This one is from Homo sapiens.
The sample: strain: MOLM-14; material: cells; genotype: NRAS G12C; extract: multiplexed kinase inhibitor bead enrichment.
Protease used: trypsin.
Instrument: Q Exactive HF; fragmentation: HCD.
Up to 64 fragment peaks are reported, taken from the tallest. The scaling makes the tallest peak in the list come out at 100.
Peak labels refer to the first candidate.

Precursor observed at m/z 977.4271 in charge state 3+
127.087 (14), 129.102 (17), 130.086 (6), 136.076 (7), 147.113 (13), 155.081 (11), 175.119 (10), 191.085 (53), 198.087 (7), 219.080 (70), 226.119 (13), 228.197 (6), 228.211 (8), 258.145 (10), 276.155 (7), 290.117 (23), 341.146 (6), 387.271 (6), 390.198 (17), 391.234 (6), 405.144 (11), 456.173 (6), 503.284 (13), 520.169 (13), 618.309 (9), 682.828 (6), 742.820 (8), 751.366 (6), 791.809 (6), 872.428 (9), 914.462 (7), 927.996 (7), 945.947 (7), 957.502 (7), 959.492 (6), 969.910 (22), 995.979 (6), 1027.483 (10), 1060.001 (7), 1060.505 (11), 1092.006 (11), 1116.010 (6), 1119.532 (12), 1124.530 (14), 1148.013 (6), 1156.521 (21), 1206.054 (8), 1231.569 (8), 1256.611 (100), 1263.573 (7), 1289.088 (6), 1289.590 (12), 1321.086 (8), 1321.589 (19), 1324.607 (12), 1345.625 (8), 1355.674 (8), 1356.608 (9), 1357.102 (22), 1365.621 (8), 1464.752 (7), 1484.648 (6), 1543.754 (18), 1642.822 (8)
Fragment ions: 219.080 [b2]; 191.085 [a2]; 290.117 [b3]; 1357.102 [y22++ 13C]; 1156.521 [y18++]; 1321.589 [y21++ 13C]; 390.198 [y3]; 129.102 [y1-H2O]; 1124.530 [y18-CH4SO++]; 226.119 [b3-CH4SO]; 503.284 [y4]; 520.169 [b5]; 147.113 [y1]; 1324.607 [y22-CH4SO++]; 1289.590 [y21-CH4SO++ 13C]; 1119.532 [y9]; 1060.505 [y17-CH4SO++ 13C]; 1092.006 [y17++]; 405.144 [b4]; 155.081 [b2-CH4SO]; 258.145 [y2-H2O]; 1027.483 [y16++]; 1356.608 [y22++]; 618.309 [y5]; 872.428 [y14++]; 1206.054 [y19++]; 1231.569 [y20-CH4SO++]; 1345.625 [y11]; 1321.086 [y21++]; 136.076 [imm Y]; 1060.001 [y17-CH4SO++]; 945.947 [y15++]; 1263.573 [y20++]; 276.155 [y2]; 751.366 [y12++]; 1289.088 [y21-CH4SO++]; 130.086 [y1-NH3]; 456.173 [b5-CH4SO]; 341.146 [b4-CH4SO]; 1148.013 [y18-NH3++]
Interpretation: M(+15.99)AADDVEEYM(+15.99)IERPEPEFQDLNEK, probability 0.99
Chemical formula: C124H188N30O48S2; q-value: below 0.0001; From protein: Programmed cell death protein 10 (PDCD10, Q9BUL8); Precursor neutral mass: 2929.259 Da